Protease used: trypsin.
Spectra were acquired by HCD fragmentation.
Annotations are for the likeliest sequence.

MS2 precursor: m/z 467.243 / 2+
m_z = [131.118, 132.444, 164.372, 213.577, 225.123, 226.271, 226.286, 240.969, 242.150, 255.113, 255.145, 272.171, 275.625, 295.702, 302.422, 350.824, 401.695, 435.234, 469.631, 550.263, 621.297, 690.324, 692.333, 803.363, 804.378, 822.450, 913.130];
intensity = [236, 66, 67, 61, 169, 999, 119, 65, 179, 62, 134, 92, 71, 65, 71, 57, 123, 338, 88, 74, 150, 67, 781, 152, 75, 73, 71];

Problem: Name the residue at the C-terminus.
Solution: Arginine, i.e. R.

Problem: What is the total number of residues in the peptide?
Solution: Peptide length = 8 residues.

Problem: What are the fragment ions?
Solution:
m/z 272.171: y2
m/z 435.234: y3
m/z 550.263: y4
m/z 621.297: y5
m/z 692.333: y6
m/z 242.150: b2
m/z 255.145: y2-NH3
m/z 803.363: y7-NH3
m/z 401.695: y7-H2O 2+
m/z 225.123: b2-NH3

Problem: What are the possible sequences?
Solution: LQAADYPR
Probability: 0.99

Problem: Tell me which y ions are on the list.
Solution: y2, y3, y4, y5 and y6.

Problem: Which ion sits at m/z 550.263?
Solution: The peak at m/z 550.263 belongs to y4, i.e. the last 4 residues (DYPR), charge 1+.